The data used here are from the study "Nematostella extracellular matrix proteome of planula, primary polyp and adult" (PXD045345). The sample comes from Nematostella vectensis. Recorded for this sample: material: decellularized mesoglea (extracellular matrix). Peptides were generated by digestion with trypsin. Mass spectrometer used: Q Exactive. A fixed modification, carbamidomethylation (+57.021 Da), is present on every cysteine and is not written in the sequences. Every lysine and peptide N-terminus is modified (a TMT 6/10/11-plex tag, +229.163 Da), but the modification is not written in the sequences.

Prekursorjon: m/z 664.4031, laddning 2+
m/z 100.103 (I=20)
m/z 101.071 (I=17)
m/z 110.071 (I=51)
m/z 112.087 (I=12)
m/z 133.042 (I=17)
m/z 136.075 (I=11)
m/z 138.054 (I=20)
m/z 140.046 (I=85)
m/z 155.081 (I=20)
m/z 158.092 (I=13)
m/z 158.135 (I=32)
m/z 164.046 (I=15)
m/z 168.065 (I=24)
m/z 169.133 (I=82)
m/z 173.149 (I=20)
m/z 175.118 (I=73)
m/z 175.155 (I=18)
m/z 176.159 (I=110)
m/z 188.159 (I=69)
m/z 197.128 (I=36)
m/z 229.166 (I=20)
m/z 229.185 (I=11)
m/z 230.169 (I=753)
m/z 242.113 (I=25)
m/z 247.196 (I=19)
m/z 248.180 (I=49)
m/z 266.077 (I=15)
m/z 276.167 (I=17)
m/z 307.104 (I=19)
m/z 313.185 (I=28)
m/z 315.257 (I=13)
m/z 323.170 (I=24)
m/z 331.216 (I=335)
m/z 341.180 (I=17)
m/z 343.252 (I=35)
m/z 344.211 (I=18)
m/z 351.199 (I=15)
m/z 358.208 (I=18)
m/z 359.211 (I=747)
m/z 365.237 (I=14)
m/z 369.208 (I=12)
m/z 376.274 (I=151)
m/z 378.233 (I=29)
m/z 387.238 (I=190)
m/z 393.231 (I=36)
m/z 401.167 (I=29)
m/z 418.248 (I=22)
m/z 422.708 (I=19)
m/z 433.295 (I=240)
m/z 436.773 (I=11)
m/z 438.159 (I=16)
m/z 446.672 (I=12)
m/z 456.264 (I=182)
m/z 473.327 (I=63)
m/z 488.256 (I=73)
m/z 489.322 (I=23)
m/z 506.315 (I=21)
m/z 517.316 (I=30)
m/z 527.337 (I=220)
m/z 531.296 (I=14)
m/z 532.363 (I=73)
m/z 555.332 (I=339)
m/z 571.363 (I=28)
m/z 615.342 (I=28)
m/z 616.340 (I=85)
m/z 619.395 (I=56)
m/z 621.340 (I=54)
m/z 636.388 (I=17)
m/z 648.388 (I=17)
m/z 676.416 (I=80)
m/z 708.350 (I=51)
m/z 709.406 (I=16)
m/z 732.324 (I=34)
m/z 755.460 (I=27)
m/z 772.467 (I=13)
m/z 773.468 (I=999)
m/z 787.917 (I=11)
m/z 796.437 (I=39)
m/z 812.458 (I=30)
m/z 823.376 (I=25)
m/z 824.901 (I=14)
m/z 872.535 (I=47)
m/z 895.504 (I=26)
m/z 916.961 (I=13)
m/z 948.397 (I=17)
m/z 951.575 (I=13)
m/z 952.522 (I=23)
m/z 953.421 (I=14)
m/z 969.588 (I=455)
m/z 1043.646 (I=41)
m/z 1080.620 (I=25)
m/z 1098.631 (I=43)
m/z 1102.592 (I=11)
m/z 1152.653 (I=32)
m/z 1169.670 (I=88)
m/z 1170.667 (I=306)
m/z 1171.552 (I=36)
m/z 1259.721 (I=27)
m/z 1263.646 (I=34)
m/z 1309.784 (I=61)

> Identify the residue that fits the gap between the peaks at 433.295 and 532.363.
A residue mass of 99.068, that of valine (V), matches the observed gap of 99.068.

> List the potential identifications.
EPVPGSVGK
Confidence: confident, 99%

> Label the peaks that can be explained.
376.274 is y1 | 433.295 is y2 | 532.363 is y3 | 619.395 is y4 | 676.416 is y5 | 773.468 is y6 | 387.238 is y6++ | 872.535 is y7 | 436.773 is y7++ | 969.588 is y8 | 359.211 is b1 | 456.264 is b2 | 555.332 is b3 | 709.406 is b5 | 796.437 is b6 | 895.504 is b7 | 952.522 is b8 | 755.460 is y6-H2O | 378.233 is y6-H2O++ | 951.575 is y8-H2O | 331.216 is a1 | 527.337 is a3 | 155.081 is internal-PG | 169.133 is internal-PV-CO | 197.128 is internal-PV | 242.113 is internal-PGS | 341.180 is internal-VPGS | 351.199 is internal-PVPG | 230.169 is intact tag